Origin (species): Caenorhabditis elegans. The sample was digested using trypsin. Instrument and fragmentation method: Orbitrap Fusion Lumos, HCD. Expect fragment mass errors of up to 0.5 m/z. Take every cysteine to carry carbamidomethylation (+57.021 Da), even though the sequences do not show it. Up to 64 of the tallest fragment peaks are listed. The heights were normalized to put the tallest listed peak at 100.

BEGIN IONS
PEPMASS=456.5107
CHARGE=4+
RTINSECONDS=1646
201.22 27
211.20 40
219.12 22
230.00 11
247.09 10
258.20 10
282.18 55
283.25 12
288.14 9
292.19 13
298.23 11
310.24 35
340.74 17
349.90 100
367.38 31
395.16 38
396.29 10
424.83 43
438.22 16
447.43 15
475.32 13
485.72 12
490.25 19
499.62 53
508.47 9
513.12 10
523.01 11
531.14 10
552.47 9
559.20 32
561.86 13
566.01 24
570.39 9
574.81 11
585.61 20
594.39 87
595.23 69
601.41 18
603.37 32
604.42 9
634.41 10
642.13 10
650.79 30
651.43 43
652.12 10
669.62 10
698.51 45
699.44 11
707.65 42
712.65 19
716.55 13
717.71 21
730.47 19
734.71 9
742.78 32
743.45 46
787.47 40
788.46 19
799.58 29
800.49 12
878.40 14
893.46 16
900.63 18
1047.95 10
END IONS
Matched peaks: 349.90 y5²⁺ | 594.39 y9²⁺ | 698.51 y5 | 707.65 y11²⁺ or b8 | 310.24 y2 | 559.20 y8²⁺ | 742.78 y12²⁺ | 650.79 y10²⁺ | 799.58 y13²⁺ | 566.01 y14³⁺ | 601.41 y4 | 438.22 y3 | 699.44 y5 M+1
Top hit: GAPLAIIAFRDPYKYK
Estimated probability: 99%
Modified residues: none
Calculated mass: 1822.0141 Da
Error: -0.2 ppm
From protein: Large ribosomal subunit protein uL2 (rpl-8, Q9XVF7)
Location: 55-70
Organism: Caenorhabditis elegans